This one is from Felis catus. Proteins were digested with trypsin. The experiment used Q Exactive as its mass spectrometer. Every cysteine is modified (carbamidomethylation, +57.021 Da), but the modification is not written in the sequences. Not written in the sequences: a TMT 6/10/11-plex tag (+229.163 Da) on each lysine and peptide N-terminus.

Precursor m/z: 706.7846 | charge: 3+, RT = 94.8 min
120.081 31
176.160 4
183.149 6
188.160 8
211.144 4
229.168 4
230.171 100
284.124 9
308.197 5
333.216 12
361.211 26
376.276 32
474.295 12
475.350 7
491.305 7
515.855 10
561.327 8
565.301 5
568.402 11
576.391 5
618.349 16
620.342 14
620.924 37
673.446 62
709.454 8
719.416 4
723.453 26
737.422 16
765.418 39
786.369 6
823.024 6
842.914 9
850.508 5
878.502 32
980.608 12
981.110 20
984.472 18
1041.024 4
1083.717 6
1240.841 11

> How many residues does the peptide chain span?
A total of 13 residues.

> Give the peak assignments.
m/z 376.28: y1
m/z 576.39: y3
m/z 673.45: y4
m/z 515.86: y5++
m/z 1240.84: y7
m/z 620.92: y7++
m/z 823.02: y11++
m/z 361.21: b1
m/z 474.30: b2
m/z 561.33: b3
m/z 618.35: b4
m/z 765.42: b5
m/z 878.50: b6
m/z 723.45: b9++
m/z 333.22: a1
m/z 737.42: a5
m/z 850.51: a6
m/z 183.15: internal-IP-CO
m/z 211.14: internal-IP
m/z 568.40: internal-PLK
m/z 120.08: F immonium
m/z 230.17: whole tag

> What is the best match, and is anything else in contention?
MLSGFIPLKPTVK [almost certain]

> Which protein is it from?
Alpha-2-macroglobulin (A2M, A0ABI7YCN6), residues 1375 to 1387.